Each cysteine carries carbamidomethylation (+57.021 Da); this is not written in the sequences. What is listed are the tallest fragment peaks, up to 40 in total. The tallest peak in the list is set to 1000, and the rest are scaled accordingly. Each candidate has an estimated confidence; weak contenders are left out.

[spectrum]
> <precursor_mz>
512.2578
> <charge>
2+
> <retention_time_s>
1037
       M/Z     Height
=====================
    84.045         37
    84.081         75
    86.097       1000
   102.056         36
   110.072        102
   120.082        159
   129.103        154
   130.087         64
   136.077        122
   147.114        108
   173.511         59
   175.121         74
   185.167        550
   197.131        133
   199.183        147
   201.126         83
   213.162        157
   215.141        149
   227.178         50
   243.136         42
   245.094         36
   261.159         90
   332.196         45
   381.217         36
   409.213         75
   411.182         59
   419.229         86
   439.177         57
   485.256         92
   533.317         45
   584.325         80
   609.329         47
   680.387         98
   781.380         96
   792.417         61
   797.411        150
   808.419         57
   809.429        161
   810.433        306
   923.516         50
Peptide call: EIGDSIFDK, probability 0.65
Precursor neutral mass: 1022.501 Da
Peak annotations: 147.11 is y1 +K; 409.21 is y3 +FD; 609.33 is y5 +SI; 781.38 is y7 +GD; 243.14 is b2 +EI; 129.10 is y1-H2O; 130.09 is y1-NH3; 102.06 is a1; 215.14 is a2; 84.05 is imm. E-H2O; 84.08 is imm. K-NH3; 86.10 is imm. L/I; 120.08 is imm. F

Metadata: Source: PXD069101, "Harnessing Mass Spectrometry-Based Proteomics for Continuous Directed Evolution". Sample organism: Saccharomyces cerevisiae. Sample conditions: method: nano C18 LC, Orbitrap Fusion DDA, label-free. The sample was digested using trypsin. Fragmentation technique: HCD.